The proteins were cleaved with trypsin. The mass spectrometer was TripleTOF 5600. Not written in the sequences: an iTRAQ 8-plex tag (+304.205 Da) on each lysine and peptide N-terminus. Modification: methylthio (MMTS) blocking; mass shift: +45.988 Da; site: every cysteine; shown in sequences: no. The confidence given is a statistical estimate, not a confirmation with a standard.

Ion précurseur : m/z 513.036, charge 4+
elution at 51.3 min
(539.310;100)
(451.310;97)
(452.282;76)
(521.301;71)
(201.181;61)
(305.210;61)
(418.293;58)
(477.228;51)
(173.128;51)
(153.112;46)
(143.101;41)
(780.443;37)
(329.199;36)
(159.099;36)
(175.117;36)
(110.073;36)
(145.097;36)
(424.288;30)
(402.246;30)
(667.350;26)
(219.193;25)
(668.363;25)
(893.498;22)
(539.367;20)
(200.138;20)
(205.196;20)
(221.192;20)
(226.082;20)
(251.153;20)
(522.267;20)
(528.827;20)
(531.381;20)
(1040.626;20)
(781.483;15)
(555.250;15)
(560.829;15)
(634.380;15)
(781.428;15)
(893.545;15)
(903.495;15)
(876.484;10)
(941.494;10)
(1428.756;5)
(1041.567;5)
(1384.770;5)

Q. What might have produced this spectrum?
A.
1. FSLENNFLLQHNIR	0.99

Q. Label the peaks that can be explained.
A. [(175.117, "y1"), (402.246, "y3"), (667.350, "y5"), (780.443, "y6"), (893.545, "y7"), (452.282, "b1"), (539.310, "b2"), (781.428, "b4"), (522.267, "y4-NH3"), (876.484, "y7-NH3"), (521.301, "b2-H2O"), (634.380, "b3-H2O"), (424.288, "a1"), (110.073, "Imm-H"), (305.210, "whole tag")]

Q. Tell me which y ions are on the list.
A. y1, y3, y5, y6 and y7.